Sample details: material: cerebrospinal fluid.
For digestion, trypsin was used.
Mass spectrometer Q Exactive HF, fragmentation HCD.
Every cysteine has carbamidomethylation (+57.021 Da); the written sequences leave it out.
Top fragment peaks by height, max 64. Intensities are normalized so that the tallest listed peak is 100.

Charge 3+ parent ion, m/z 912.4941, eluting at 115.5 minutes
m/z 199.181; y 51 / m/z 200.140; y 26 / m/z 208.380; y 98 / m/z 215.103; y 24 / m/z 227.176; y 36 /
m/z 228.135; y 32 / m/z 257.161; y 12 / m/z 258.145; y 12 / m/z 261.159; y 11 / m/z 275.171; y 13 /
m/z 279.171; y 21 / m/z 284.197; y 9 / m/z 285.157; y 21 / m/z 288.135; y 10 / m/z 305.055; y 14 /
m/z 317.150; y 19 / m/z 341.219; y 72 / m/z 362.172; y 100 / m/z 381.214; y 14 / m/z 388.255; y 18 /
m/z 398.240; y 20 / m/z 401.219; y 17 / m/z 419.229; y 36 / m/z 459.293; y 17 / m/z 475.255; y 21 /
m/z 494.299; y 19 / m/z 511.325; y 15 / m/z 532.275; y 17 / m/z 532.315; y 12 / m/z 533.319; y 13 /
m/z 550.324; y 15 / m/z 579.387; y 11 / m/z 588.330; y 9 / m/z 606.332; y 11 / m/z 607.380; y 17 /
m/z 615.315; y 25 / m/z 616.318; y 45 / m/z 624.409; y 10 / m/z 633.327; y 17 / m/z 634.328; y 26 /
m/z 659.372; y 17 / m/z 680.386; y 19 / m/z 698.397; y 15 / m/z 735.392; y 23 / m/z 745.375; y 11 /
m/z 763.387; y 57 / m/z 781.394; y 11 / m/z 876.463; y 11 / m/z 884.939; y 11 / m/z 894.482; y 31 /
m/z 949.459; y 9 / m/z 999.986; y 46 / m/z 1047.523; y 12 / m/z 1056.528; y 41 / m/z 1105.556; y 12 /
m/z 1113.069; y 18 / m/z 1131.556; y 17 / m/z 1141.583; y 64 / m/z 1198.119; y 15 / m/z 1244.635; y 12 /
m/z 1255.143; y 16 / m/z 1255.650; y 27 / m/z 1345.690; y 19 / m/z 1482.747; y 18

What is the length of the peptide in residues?
A total of 25 residues.

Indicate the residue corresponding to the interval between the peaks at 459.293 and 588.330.
That is a gap of 129.037, so it matches glutamate (E) (residue mass 129.043).

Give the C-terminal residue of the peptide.
Lysine (K)

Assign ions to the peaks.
{"a2": 199.181, "b2": 227.176, "y2-H2O": 257.161, "y2-NH3": 258.145, "y2": 275.171, "internal LGL": 284.197, "internal NLG": 285.157, "b3": 341.219, "y3": 388.255, "internal LNLG": 398.240, "y4": 459.293, "b5-NH3": 494.299, "b5": 511.325, "y5": 588.330, "b6-NH3": 607.380, "b6": 624.409, "y6": 659.372, "y16^2": 884.939, "y17^2": 949.459, "y18^2": 999.986, "y19-H2O^2": 1047.523, "y19^2": 1056.528, "y20^2": 1113.069, "y10": 1131.556, "y21^2": 1141.583, "y22^2": 1198.119, "y11": 1244.635, "y23^2": 1255.143, "y23^2 iso1": 1255.650, "y12": 1345.690, "y13": 1482.747}

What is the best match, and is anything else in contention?
LLNLGLITESQAHTLEDEVAEALQK
Chance of being right: 0.90

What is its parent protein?
Secretogranin-3 (Scg3, P47867), residues 178 to 202.

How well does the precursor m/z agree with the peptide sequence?
Expected m/z 912.4869; deviation +7.9 ppm.